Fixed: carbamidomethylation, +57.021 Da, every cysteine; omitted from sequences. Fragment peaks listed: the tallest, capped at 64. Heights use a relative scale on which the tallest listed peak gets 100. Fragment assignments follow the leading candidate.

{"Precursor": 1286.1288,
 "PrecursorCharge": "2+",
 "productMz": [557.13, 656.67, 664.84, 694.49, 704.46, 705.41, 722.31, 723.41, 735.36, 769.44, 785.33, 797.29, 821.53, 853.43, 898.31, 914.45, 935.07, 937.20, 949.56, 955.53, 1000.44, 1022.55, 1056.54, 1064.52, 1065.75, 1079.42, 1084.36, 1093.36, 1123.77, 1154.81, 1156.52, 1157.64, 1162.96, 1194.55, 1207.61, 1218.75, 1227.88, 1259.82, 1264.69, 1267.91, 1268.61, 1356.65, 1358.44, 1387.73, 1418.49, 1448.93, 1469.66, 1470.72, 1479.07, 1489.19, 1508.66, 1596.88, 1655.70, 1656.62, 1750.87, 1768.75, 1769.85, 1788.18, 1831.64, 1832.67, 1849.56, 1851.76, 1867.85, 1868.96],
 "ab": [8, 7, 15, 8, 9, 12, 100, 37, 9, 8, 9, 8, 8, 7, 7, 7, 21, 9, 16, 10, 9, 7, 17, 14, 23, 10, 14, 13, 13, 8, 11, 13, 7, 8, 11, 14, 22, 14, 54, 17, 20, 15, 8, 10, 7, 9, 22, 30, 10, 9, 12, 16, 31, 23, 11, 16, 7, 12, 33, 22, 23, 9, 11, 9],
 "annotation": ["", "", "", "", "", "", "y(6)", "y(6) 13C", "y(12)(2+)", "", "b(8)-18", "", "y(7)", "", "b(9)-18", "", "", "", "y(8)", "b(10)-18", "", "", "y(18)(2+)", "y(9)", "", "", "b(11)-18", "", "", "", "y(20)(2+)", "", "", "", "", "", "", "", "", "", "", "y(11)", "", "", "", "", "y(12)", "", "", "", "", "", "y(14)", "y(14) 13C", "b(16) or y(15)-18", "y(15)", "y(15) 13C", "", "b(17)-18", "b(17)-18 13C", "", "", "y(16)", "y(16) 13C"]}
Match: TGTEAEDVLGELEYDKVPYSSLR [confident, 99%]
Formula: C112H175N27O42; Theoretical neutral mass: 2570.2388 Da; Mass error: +1.7 ppm; Intensity explained: 46%; Backbone bonds with an ion: 11 of 22; Organism: Homo sapiens; Precursor neutral mass: 2570.243 Da

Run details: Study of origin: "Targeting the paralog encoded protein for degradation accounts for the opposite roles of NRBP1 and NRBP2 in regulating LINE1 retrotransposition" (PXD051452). This sample is of Homo sapiens origin. The study asks how the paralogous pseudokinases NRBP1 and NRBP2 regulate LINE1 retrotransposition. Endogenous NRBP1/2 was immunoprecipitated from MCF-7 cells with an antibody recognising both proteins and compared with a normal rabbit IgG control, in three replicates, to define the interactome. Sample details: strain: MCF-7; material: cells; extract: immunoprecipitate, in-gel trypsin digest. The proteins underwent trypsin digestion. Expect fragment mass errors of up to 0.5 m/z.